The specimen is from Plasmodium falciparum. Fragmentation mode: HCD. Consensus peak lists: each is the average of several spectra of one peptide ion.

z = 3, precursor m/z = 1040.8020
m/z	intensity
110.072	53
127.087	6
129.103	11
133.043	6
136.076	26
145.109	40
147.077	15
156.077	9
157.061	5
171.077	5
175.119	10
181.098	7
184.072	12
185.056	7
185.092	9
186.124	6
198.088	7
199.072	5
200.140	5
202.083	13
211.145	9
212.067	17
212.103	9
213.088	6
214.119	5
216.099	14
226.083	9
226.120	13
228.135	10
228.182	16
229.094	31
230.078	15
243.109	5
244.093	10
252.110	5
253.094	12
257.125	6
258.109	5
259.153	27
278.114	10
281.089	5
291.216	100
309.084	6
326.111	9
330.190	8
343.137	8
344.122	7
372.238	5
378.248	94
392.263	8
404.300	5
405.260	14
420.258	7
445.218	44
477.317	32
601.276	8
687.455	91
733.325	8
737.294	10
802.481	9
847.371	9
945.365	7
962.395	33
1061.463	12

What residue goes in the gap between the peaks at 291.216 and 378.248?
The peaks are 87.032 apart, matching serine (S) with residue mass 87.032.

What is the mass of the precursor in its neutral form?
3119.384 Da. Working: subtract the proton mass 1.00728 from the m/z, then multiply by 3.

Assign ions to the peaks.
291.22 [y1 +K(itraq4)], 378.25 [y2 +S], 477.32 [y3 +V], 687.46 [y5 +PL], 802.48 [y6 +D], 259.15 [b1 +(itraq4)-N], 330.19 [b2 +A], 445.22 [b3 +D], 733.33 [b6 +SSN], 847.37 [b7 +N], 962.40 [b8 +D], 1061.46 [b9 +V], 737.29 [b12++ +C(cam)HD], 601.28 [b5-H2O], 945.37 [b8-NH3], 184.07 [int(SN-H2O)], 185.09 [int(DP-CO)], 202.08 [int(SN)], 211.15 [int(PL)], 213.09 [int(DP)], 216.10 [int(DQ-CO)], 229.09 [int(NN)], 230.08 [int(ND)], 243.11 [int(QN)], 244.09 [int(DQ)], 253.09 [int(HD)], 343.14 [int(NNN)], 344.12 [int(NND)], 110.07 [immonium H], 133.04 [immonium C(cam)], 145.11 [tag ion]

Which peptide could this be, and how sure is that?
(itraq4)-NADSSNNDVC(cam)HDQNNNNFNDPLVSK(itraq4) (99%)

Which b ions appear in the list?
b1, b2, b3, b6, b7, b8, b9 and b12.

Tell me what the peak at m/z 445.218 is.
m/z: 445.218 | Ion: b3 | Description: the first 3 residues (NAD), charge 1+

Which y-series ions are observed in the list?
y1, y2, y3, y5 and y6.